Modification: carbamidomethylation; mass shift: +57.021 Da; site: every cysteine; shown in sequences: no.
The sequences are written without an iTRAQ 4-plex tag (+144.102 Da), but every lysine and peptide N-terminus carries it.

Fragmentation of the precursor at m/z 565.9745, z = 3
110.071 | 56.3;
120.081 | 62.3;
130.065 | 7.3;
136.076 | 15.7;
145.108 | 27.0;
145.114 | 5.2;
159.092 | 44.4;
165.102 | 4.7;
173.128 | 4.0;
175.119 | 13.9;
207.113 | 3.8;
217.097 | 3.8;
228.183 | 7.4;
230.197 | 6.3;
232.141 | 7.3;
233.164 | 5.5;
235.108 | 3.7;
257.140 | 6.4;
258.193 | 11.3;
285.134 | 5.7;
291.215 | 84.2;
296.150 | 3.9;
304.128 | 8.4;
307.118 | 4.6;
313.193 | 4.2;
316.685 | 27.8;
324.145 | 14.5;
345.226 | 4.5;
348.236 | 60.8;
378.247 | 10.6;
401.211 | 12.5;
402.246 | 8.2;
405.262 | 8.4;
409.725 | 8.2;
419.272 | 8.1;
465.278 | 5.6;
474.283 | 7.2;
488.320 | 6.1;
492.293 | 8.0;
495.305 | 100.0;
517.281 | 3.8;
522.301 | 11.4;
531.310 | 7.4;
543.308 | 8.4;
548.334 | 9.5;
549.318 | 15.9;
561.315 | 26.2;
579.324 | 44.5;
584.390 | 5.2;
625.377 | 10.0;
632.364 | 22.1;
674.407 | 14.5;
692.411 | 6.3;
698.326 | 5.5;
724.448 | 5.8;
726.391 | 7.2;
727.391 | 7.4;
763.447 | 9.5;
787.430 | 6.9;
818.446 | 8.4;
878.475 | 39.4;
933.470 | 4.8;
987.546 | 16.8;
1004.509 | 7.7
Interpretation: IFSSIADWHFGK (confidence 99%)
Modified residues: only the fixed ones | Molecular formula: C76[13C]6H118N18[15N]2O19 | Explained intensity: 73% | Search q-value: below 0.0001 | Order taken from the database: none
Peak assignments:
- 291.215: y1
- 348.236: y2
- 495.305: y3
- 632.364: y4
- 316.685: y4^2+
- 818.446: y5
- 409.725: y5^2+
- 933.470: y6
- 1004.509: y7
- 258.193: b1
- 405.262: b2
- 492.293: b3
- 579.324: b4
- 692.411: b5
- 763.447: b6
- 878.475: b7
- 401.211: y5-NH3^2+
- 474.283: b3-H2O
- 561.315: b4-H2O
- 230.197: a1
- 207.113: FS-CO internal
- 217.097: FS-H2O internal
- 235.108: FS internal
- 257.140: HF-CO internal
- 285.134: HF internal
- 296.150: WH-CO internal
- 324.145: WH internal
- 110.071: imm. H
- 120.081: imm. F
- 159.092: imm. W
- 145.108: cleaved tag

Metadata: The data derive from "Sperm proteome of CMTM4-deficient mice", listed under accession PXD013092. The sample derives from Mus musculus. The sample: material: sperm; itraq mix: Cmtm4 knockout and wild type. The proteins underwent trypsin digestion. Measurements were performed with Q Exactive as the instrument.